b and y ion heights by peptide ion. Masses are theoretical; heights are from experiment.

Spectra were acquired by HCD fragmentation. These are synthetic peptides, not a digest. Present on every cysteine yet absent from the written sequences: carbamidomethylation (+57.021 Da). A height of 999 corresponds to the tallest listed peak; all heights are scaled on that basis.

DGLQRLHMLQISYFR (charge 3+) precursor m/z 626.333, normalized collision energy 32
175.119[699] y1+
286.140[886] b3+
410.725[886] b7++
476.245[484] b8++
485.251[89] y3+
532.787[336] b9++
572.283[458] y4+
596.816[504] b10++
654.350[120] y10++
685.367[554] y5+
796.430[370] y12++
813.425[999] y6+
820.442[312] b7+
926.509[458] y7+
1057.550[195] y8+

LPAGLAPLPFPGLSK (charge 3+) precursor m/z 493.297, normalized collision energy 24
251.155[139] y5++
373.216[509] y7++
404.250[36] y4+
452.287[49] b5+
478.284[31] y9++
501.303[562] y5+
523.324[999] b6+
620.377[153] b7+
648.372[106] y6+
733.461[493] b8+
745.424[890] y7+
977.582[43] b10+

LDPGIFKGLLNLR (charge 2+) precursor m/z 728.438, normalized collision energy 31
175.119[11] y1+
229.118[9] b2+
288.203[3] y2+
326.171[1] b3+
383.193[27] b4+
402.246[9] y3+
407.269[1] y7++
480.803[10] y8++
496.277[24] b5+
515.330[12] y4+
537.345[11] y9++
565.856[26] y10++
614.382[999] y11++
628.414[12] y5+
643.345[14] b6+
671.896[31] y12++
685.436[117] y6+
771.440[1] b7+
813.531[55] y7+
828.461[2] b8+
941.545[3] b9+
960.599[107] y8+
1054.630[2] b10+
1073.683[8] y9+
1130.704[14] y10+
1227.757[18] y11+
1281.757[1] b12+